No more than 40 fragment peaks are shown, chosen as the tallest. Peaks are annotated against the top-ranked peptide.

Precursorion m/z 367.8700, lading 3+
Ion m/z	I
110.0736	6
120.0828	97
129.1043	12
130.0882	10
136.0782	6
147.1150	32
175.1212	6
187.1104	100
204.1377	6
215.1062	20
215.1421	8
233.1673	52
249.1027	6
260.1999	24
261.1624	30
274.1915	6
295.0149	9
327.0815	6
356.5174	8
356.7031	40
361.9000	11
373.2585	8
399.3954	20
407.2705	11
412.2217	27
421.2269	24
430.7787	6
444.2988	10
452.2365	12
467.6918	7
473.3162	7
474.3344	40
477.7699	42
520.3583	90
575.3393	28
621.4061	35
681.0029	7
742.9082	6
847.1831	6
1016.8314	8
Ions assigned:
175.12,y1+
274.19,y2+
373.26,y3+
444.30,y4+
575.34,y5+
356.70,y6++
421.23,y7++
477.77,y8++
261.16,b2+
412.22,y7-H2O++
233.17,a2+
110.07,immonium H
120.08,immonium F
Best hit: FLEHMAVVR
Conf.: 99%
Calculated mass: 1100.5801 Da; Intensity explained: 42%; Protein match: DNA-directed RNA polymerase III subunit RPC5 (POLR3E, Q9NVU0); Neutral mass: 1100.588 Da; Order taken from the database: none

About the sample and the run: organism=Homo sapiens. For these spectra the fragmentation method was HCD.